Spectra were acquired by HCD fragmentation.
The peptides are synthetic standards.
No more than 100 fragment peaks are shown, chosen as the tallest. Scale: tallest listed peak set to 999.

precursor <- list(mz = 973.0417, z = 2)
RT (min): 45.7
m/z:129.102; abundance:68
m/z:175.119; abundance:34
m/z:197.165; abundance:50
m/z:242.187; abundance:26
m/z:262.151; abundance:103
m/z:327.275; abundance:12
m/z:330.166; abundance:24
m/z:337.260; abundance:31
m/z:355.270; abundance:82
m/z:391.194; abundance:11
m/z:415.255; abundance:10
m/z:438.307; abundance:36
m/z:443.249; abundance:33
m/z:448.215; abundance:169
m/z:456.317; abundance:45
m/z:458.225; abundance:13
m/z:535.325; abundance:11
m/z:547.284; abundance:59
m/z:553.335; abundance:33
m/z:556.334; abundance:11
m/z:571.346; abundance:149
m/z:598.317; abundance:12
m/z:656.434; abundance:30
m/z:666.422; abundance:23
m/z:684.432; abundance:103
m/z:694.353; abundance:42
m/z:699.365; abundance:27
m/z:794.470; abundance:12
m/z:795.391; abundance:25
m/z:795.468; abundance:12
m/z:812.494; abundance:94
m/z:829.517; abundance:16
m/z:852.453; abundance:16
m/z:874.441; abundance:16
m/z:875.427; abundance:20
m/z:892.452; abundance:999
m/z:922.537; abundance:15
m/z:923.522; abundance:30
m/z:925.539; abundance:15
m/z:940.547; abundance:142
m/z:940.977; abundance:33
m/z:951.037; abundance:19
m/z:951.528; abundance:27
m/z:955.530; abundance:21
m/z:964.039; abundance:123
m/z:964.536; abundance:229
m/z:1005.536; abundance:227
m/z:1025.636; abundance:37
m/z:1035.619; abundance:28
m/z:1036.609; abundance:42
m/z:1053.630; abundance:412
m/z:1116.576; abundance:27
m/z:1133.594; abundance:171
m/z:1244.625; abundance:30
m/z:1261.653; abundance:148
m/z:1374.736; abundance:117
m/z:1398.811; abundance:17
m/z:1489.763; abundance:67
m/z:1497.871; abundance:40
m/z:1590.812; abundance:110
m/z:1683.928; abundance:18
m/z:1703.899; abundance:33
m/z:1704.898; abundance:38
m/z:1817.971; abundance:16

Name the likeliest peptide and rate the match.
KLLTDLQQIPTFVGESR
ID confidence: 99%
Alternative assignments: -

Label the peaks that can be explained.
175.119 y1, 242.187 b2, 262.151 y2, 327.275 a3, 330.166 int LTD, 337.260 b3-H2O, 355.270 b3, 391.194 y3, 438.307 b4-H2O, 443.249 int LLTD, 448.215 y4, 456.317 b4, 458.225 int TDLQ, 547.284 y5, 553.335 b5-H2O, 571.346 b5, 656.434 a6, 666.422 b6-H2O, 684.432 b6, 694.353 y6, 794.470 b7-H2O, 795.468 b7-NH3, 812.494 b7, 852.453 y15++, 874.441 y8-H2O, 875.427 y8-NH3, 892.452 y8, 922.537 b8-H2O, 923.522 b8-NH3, 940.547 b8, 964.039 parent-H2O++, 964.536 parent-NH3++, 1005.536 y9, 1025.636 a9, 1035.619 b9-H2O, 1036.609 b9-NH3, 1053.630 b9, 1116.576 y10-NH3, 1133.594 y10, 1244.625 y11-NH3, 1261.653 y11, 1374.736 y12, 1398.811 b12, 1489.763 y13, 1497.871 b13, 1590.812 y14, 1683.928 b15, 1703.899 y15, 1704.898 y15 iso1

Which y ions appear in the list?
y1, y2, y3, y4, y5, y6, y8, y9, y10, y11, y12, y13, y14 and y15.